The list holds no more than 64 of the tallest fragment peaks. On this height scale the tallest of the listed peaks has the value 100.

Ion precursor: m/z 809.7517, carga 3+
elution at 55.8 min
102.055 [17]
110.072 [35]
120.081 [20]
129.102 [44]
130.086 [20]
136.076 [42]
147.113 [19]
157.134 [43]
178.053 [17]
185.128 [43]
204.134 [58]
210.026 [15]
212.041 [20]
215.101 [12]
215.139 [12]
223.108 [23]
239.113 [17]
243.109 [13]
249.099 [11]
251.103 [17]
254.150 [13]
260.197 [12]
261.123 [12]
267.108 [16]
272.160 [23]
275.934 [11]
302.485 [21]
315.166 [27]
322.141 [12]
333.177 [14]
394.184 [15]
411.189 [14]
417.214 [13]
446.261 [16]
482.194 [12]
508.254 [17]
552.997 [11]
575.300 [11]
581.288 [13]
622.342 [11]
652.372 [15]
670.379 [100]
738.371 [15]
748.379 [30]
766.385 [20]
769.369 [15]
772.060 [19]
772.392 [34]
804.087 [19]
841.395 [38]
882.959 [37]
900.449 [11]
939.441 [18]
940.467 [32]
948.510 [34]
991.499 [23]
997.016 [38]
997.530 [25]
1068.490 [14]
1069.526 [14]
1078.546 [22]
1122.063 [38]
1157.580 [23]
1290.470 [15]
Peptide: LASYLDKVRALEESNYELEGK (99%)
Mods: none; Elemental formula: C107H171N27O37; Monoisotopic mass: 2426.2329 Da; Share of listed intensity explained: 56%; Bonds covered: 14 of 20; Protein match: Keratin, type I cytoskeletal 10 (KRT10, P13645); Species: Homo sapiens; Neutral mass: 2426.233 Da; Residues whose order the peaks leave open: K7-E12, S14-N15
Assigned peaks: 102.055 -> immonium E, 129.102 -> y1-H2O+, 130.086 -> y1-NH3+, 136.076 -> immonium Y, 147.113 -> y1+, 157.134 -> a2+, 185.128 -> b2+, 204.134 -> y2+, 223.108 -> int(SY-CO), 251.103 -> int(SY), 254.150 -> b3-H2O+, 272.160 -> b3+, 315.166 -> y3-H2O+, 322.141 -> int(ASY), 333.177 -> y3+, 417.214 -> b4-H2O+, 446.261 -> y4+, 575.300 -> y5+, 738.371 -> y6+, 748.379 -> y19+++, 772.060 -> y20+++, 772.392 -> y20+++ isotope, 882.959 -> y15++, 939.441 -> y8+, 940.467 -> y16++, 991.499 -> b17++, 997.016 -> y17++, 1068.490 -> y9+, 1078.546 -> y18++, 1122.063 -> y19++, 1157.580 -> y20++

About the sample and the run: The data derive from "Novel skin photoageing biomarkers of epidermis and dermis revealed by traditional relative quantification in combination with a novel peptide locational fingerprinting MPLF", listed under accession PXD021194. The sample is from Homo sapiens. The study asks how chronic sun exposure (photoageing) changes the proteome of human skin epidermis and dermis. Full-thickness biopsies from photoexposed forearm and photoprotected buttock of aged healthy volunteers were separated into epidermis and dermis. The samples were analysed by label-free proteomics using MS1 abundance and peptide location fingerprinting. The sample: material: skin epidermis. For digestion, trypsin was used. The spectra come from Q Exactive, and fragmentation was by HCD.